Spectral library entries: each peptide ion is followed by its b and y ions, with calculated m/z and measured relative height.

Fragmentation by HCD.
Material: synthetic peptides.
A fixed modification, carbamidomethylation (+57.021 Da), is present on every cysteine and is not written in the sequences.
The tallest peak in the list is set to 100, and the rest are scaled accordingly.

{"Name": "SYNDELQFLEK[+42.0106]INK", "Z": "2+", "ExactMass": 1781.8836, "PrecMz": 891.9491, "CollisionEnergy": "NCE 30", "peakList": [[147.1128, 8, "y1"], [251.1026, 27, "b2"], [261.1557, 48, "y2"], [374.2398, 30, "y3"], [480.1725, 9, "b4"], [544.3453, 45, "y4"], [609.2151, 18, "b5"], [673.3879, 55, "y5"], [786.4720, 51, "y6"], [933.5404, 100, "y7"], [1061.5990, 85, "y8"], [1174.6830, 67, "y9"], [1303.7256, 28, "y10"], [1418.7526, 22, "y11"], [1532.7955, 8, "y12"]]}

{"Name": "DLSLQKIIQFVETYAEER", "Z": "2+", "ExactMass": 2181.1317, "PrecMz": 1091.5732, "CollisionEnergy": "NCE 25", "peakList": [[175.1190, 11, "y1"], [229.1183, 13, "b2"], [304.1616, 18, "y2"], [316.1503, 26, "b3"], [429.2344, 11, "b4"], [433.2041, 6, "y3"], [504.2412, 12, "y4"], [557.2930, 25, "b5"], [667.3046, 10, "y5"], [685.3879, 13, "b6"], [768.3522, 25, "y6"], [798.4720, 75, "b7"], [813.4303, 28, "y13++"], [877.4596, 17, "y14++"], [897.3948, 29, "y7"], [911.5560, 32, "b8"], [934.0016, 11, "y15++"], [977.5176, 18, "y16++"], [996.4633, 29, "y8"], [1034.0597, 26, "y17++"], [1039.6146, 18, "b9"], [1143.5317, 51, "y9"], [1186.6830, 11, "b10"], [1271.5902, 66, "y10"], [1285.7515, 7, "b11"], [1384.6743, 100, "y11"], [1414.7941, 5, "b12"], [1497.7584, 68, "y12"], [1625.8534, 27, "y13"], [1749.9421, 2, "b15"], [1753.9119, 10, "y14"]]}

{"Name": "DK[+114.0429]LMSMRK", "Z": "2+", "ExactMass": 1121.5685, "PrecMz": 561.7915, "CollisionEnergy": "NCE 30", "peakList": [[147.1128, 5, "y1"], [303.2139, 5, "y2"], [358.1721, 20, "b2"], [434.2544, 5, "y3"], [471.2562, 22, "b3"], [488.7388, 3, "b7++"], [504.2781, 45, "y7++"], [521.2864, 39, "y4"], [602.2966, 7, "b4"], [652.3269, 70, "y5"], [689.3287, 2, "b5"], [765.4109, 100, "y6"], [976.4703, 3, "b7"]]}

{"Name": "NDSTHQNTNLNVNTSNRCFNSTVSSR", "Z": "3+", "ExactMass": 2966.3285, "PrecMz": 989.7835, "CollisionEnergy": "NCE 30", "peakList": [[175.1190, 17, "y1"], [230.0771, 33, "b2"], [555.2158, 67, "b5"], [636.3311, 17, "y6"], [683.2744, 67, "b6"], [797.3173, 33, "b7"], [815.3735, 33, "y14++"], [921.9292, 33, "y16++"], [1035.4927, 33, "y18++"], [1086.0165, 33, "y19++"], [1143.0380, 100, "y20++"], [1207.0673, 83, "y21++"]]}

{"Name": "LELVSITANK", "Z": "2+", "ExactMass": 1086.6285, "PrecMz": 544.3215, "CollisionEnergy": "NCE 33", "peakList": [[147.1128, 5, "y1"], [243.1339, 100, "b2"], [261.1557, 14, "y2"], [332.1928, 13, "y3"], [356.2180, 25, "b3"], [433.2405, 28, "y4"], [455.2864, 1, "b4"], [546.3246, 10, "y5"], [633.3566, 70, "y6"], [732.4250, 41, "y7"], [827.4873, 1, "b8"], [845.5091, 50, "y8"], [974.5517, 12, "y9"]]}

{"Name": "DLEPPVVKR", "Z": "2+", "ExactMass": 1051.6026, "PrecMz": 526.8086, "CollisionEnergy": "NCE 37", "peakList": [[175.1190, 14, "y1"], [229.1183, 29, "b2"], [299.7054, 29, "y5++"], [303.2139, 4, "y2"], [348.2318, 51, "y6++"], [358.1609, 2, "b3"], [402.2823, 9, "y3"], [501.3507, 7, "y4"], [598.4035, 57, "y5"], [695.4563, 100, "y6"], [824.4988, 12, "y7"]]}

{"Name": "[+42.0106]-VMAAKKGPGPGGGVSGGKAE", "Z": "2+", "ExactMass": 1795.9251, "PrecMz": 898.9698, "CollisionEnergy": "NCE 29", "peakList": [[273.1267, 49, "b2"], [344.1638, 100, "b3"], [347.1925, 10, "y3"], [404.2140, 4, "y4"], [415.2010, 43, "b4"], [461.2354, 15, "y5"], [548.2675, 21, "y6"], [627.8255, 5, "y15++"], [671.3909, 34, "b6"], [691.8730, 20, "y16++"], [697.3665, 6, "b16++"], [704.3574, 7, "y8"], [727.3915, 16, "y17++"], [728.4124, 33, "b7"], [761.3788, 5, "y9"], [762.9101, 12, "y18++"], [789.9247, 94, "b18++"], [825.4432, 60, "b19++"], [828.4303, 27, "y19++"], [882.4866, 5, "b9"], [915.4531, 22, "y11"], [972.4745, 10, "y12"], [1036.5608, 7, "b11"], [1069.5272, 39, "y13"], [1093.5823, 6, "b12"], [1126.5487, 83, "y14"], [1249.6721, 14, "b14"], [1254.6437, 42, "y15"], [1382.7386, 15, "y16"], [1450.7471, 5, "b17"], [1453.7758, 10, "y17"], [1524.8129, 6, "y18"]]}

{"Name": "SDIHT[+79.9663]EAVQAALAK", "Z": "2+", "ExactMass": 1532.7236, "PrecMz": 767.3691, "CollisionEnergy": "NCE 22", "peakList": [[147.1128, 9, "y1"], [218.1499, 17, "y2"], [331.2340, 18, "y3"], [402.2711, 8, "y4"], [453.2092, 21, "b4"], [601.3668, 18, "y6"], [609.7975, 46, "y11++"], [666.3396, 100, "y12++"], [694.3163, 10, "b13++"], [700.4352, 12, "y7"], [763.2658, 16, "b6"], [771.4723, 34, "y8"], [834.3029, 16, "b7"], [900.5149, 21, "y9"], [933.3713, 19, "b8"], [1081.5289, 19, "y10"], [1203.5042, 13, "b11"], [1316.5883, 16, "b12"], [1387.6254, 12, "b13"]]}

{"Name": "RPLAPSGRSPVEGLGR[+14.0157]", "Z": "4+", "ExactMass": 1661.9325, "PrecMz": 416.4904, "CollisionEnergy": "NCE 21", "peakList": [[189.1346, 1, "y1"], [208.6344, 4, "y4++"], [219.6448, 1, "b4++"], [246.1561, 14, "y2"], [254.1611, 4, "b2"], [268.1712, 1, "b5++"], [359.2401, 4, "y3"], [367.2452, 21, "b3"], [409.2264, 73, "y12+++"], [416.2616, 100, "y4"], [432.9055, 2, "y13+++"], [438.2823, 45, "b4"], [461.7645, 2, "b9++"], [521.2936, 9, "y10++"], [545.3042, 22, "y5"], [559.8251, 39, "b11++"], [564.8096, 25, "y11++"], [613.3360, 37, "y12++"], [624.3464, 7, "b12++"], [652.8571, 11, "b13++"]]}